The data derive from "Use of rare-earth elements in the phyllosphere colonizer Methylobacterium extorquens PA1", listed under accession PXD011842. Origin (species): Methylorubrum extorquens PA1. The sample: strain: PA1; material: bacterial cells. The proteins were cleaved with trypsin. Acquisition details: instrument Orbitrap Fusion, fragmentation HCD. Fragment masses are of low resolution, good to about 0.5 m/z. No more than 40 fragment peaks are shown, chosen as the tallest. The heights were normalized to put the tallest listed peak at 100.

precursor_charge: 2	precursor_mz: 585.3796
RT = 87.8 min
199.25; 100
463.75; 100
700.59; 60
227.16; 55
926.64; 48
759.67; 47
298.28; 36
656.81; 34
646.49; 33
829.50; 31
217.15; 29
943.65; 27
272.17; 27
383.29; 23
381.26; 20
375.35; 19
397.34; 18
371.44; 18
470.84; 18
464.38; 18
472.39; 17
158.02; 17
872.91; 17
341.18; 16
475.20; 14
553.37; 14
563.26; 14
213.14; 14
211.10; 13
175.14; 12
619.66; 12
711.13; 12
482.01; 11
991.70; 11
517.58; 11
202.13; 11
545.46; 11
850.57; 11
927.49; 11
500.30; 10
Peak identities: 375.35 (y3); 545.46 (y5); 646.49 (y6); 759.67 (y7); 943.65 (y9); 472.39 (y9 2+); 227.16 (b2); 298.28 (b3); 371.44 (y7-H2O 2+); 926.64 (y9-NH3); 199.25 (a2); 927.49 (y9-NH3 13C)
Peptide matches:
1. LLAILTVADIK (confidence 0.99)
Modified residues: none
Formula: C55H100N12O15
Calculated mass: 1168.7431 Da
Precursor error: +1.3 ppm
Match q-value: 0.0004
Protein: Bifunctional uridylyltransferase/uridylyl-removing enzyme (glnD, A0AAX3WG94)
Residues: 606-616